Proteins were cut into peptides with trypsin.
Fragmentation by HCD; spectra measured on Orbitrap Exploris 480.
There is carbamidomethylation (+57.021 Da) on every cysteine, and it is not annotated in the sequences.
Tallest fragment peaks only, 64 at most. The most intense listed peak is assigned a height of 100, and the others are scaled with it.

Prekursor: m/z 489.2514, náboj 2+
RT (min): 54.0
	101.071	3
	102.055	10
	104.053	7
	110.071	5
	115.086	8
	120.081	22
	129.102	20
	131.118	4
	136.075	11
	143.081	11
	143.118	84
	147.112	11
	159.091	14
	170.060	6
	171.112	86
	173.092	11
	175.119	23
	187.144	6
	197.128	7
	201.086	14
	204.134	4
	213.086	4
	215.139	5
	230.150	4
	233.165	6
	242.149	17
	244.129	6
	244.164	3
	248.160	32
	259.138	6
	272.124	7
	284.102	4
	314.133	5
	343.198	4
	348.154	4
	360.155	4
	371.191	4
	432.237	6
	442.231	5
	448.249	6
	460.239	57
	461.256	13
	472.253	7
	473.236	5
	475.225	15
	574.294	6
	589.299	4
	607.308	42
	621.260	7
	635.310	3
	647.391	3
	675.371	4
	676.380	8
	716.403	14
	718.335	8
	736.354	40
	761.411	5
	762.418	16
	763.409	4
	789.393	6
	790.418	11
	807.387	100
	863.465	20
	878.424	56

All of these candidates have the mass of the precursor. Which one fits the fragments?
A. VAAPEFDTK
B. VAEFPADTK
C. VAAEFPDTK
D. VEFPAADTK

C fits best.

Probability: 99%
Assigned peaks: imm(E) at 102.055 | int AA-28 at 115.086 | imm(F) at 120.081 | y1-18 at 129.102 | int AA at 143.081 | a2 at 143.118 | y1 at 147.112 | b2 at 171.112 | int AE-28 at 173.092 | int AE at 201.086 | int PD at 213.086 | y2-18 at 230.150 | b3 at 242.149 | y2 at 248.160 | int AAE at 272.124 | int PDT at 314.133 | a4 at 343.198 | int AEF at 348.154 | int FPD at 360.155 | b4 at 371.191 | y4-18 at 442.231 | y4 at 460.239 | y5-18 at 589.299 | y5 at 607.308 | y6-18 at 718.335 | y6 at 736.354 | y7 at 807.387 | y8 at 878.424